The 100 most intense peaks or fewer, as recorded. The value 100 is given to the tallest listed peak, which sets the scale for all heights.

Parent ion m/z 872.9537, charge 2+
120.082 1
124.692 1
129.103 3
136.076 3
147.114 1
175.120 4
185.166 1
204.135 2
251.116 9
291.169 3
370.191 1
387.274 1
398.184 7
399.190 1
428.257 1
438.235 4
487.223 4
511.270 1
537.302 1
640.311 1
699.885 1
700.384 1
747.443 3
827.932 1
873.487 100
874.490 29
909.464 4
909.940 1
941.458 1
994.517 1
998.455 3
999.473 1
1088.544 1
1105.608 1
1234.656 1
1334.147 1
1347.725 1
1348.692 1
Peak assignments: 147.114 [y1 +K], 204.135 [y2 +G], 291.169 [y3 +S], 438.235 [y4 +F], 537.302 [y5 +V], 747.443 [y7 +PL], 1105.608 [y10 +TQE], 1234.656 [y11 +E], 1347.725 [y12 +L], 251.116 [b2 +[+42.0106]-AH], 398.184 [b3 +F], 511.270 [b4 +L], 640.311 [b5 +E], 998.455 [b8 +TQE], 129.103 [y1-18], 370.191 [a3], 120.082 [imm(F)], 399.190 [b3 M+1]
Proposed sequence: [+42.0106]-AHFLETQEPLVFSGK [0.99]
Modified residues: acetylation on the N-terminus
Formula: C81H121N19O24
Mass error: +5.5 ppm
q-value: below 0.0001
Precursor neutral mass: 1743.893 Da

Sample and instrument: The sample derives from Arabidopsis thaliana. Proteolytic enzyme: trypsin. These spectra were measured on Q Exactive.